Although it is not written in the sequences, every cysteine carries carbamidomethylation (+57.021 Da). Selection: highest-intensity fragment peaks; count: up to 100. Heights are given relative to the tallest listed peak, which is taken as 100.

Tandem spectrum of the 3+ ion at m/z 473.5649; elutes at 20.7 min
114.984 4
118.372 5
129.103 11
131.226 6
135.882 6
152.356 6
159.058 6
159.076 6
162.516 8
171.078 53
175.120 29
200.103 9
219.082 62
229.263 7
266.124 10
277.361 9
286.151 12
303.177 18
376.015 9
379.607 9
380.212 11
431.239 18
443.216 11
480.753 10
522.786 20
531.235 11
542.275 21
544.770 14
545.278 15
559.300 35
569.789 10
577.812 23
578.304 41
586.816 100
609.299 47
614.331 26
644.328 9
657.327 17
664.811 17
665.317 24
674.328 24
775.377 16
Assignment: DMQRLTDQQQR
Confidence in the match: 99%
Alternatives: none in contention
Modified residues: none; Calculated mass: 1417.6732 Da; Share of listed intensity explained: 56%; Backbone bonds with an ion: 9 of 10; Protein: Calmodulin-regulated spectrin-associated protein 3 (CAMSAP3, Q9P1Y5); Protein's organism: Homo sapiens; Residues the ladder does not order: D1-M2
Fragment matches: 175.12: y1, 303.18: y2, 431.24: y3, 559.30: y4, 674.33: y5, 775.38: y6, 522.79: y8++, 586.82: y9++, 531.24: b4, 266.12: b4++, 644.33: b5, 286.15: y2-NH3, 542.28: y4-NH3, 577.81: y9-H2O++, 578.30: y9-NH3++, 219.08: a2

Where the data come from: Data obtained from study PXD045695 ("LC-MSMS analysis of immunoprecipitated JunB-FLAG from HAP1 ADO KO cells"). Sample species: Homo sapiens. Flag-Trap immunoprecipitation of JUNB-FLAG, on-bead reduction (DTT), alkylation (chloroacetamide), overnight Arg-C digestion, C18 desalting; nanoLC (Ultimate 3000, EASY-spray) coupled to Orbitrap Eclipse, label-free DDA. Recorded for this sample: strain: HAP1; material: cells; genotype: ADO knockout, transfected with JUNB-FLAG plasmid; health: chronic myelogenous leukemia derived cell line; treatment: non-targeting control siRNA; dose: 25 nM siRNA; medium: IMDM; extract: JUNB-FLAG immunoprecipitation (Flag-Trap), Arg-C digest. Precursors were fragmented using HCD; instrument: Orbitrap Eclipse.